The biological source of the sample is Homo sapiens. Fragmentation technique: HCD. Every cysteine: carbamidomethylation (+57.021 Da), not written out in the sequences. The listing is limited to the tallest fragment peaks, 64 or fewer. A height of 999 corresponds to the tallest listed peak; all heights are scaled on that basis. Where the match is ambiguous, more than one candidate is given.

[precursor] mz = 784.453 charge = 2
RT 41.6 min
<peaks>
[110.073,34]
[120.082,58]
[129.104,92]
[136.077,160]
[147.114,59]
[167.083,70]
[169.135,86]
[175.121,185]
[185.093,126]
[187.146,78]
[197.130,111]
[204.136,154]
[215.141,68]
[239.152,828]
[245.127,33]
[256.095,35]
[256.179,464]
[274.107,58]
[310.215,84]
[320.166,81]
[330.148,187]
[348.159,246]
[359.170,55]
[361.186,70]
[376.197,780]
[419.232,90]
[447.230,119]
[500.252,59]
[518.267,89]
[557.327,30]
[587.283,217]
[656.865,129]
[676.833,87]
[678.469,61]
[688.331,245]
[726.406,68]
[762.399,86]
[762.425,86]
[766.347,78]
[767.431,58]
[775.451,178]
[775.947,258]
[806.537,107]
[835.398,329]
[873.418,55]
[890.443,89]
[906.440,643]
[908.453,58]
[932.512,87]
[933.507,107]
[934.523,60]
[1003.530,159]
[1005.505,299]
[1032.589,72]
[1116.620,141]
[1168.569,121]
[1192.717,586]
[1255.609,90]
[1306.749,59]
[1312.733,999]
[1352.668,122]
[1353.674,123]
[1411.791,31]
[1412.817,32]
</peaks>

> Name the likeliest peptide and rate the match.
{"VRPVILQGLTDNSR": "99%"}

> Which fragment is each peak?
175.121 [y1] | 376.197 [y3] | 890.443 [y8] | 1003.530 [y9] | 1116.620 [y10] | 1312.733 [y12] | 656.865 [y12++] | 256.179 [b2] | 678.469 [b6] | 806.537 [b7] | 1192.717 [b11] | 1306.749 [b12] | 245.127 [y2-NH3] | 359.170 [y3-NH3] | 688.331 [y6-NH3] | 873.418 [y8-NH3] | 726.406 [y13-NH3++] | 239.152 [b2-NH3] | 775.451 [precursor-H2O++] | 775.947 [precursor-NH3++] | 169.135 [PV-CO internal] | 187.146 [LT-CO internal] | 197.130 [PV internal] | 215.141 [LT internal] | 310.215 [PVI internal]